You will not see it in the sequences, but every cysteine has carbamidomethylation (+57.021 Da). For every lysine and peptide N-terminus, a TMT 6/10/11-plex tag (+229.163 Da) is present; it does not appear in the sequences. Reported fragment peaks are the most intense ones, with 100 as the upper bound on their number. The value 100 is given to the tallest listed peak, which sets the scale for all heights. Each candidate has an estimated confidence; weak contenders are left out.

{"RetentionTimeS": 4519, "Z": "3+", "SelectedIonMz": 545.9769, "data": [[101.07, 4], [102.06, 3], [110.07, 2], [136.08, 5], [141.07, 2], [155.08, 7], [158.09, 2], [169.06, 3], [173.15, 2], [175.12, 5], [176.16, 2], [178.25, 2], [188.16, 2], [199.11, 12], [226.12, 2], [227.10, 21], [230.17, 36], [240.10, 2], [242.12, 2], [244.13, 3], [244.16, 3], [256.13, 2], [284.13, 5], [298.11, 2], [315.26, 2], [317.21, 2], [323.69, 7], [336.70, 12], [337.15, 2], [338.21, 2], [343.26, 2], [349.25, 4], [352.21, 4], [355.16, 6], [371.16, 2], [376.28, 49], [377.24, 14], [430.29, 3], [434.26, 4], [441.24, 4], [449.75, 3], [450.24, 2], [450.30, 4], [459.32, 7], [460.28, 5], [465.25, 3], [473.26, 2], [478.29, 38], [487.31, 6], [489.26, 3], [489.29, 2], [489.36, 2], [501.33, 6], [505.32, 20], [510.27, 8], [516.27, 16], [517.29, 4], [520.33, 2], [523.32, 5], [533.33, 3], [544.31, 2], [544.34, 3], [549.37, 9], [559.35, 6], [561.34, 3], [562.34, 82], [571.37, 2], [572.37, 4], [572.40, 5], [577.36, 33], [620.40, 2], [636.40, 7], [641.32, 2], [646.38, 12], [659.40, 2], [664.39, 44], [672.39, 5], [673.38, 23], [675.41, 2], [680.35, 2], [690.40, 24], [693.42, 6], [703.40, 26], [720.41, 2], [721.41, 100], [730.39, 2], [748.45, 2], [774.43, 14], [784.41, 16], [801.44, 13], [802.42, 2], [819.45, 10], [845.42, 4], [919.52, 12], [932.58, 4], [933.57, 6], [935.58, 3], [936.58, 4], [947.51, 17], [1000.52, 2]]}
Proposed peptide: SIAASDPELM[Oxidation]K (confidence 0.90)
Modified residues: oxidation on M10
Chemical formula: C65[13C]8H124N14[15N]2O23S
Error: +8.2 ppm
Explained intensity: 16%
Cleavages seen: 9 of 10
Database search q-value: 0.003
Protein match: Peptidase M29 aminopeptidase II (Dhaf_2902, B8FYK2)
Residues: 98-108
Protein's organism: Desulfitobacterium hafniense
Neutral mass: 1634.909 Da
Peptide ends: one end was not made by the enzyme
Peak identities: y1 = 376.28; y2 = 523.32; y3 = 636.40; y6 2+ = 489.26; b1 = 317.21; b2 = 430.29; b3 = 501.33; b4 = 572.37; b5 = 659.40; b6 = 774.43; b8 = 1000.52; y2-CH4SO = 459.32; y3-CH4SO = 572.40; imm E = 102.06; tag ion = 230.17

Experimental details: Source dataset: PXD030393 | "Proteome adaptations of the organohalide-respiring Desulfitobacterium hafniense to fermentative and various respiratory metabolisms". The sample comes from Desulfitobacterium hafniense DCB-2. Sample conditions: strain: DCB-2; material: cells; extract: OFF-Gel peptide fraction; fraction: 02. The digest was prepared with trypsin. Fragmentation by HCD; spectra measured on Orbitrap Fusion Lumos.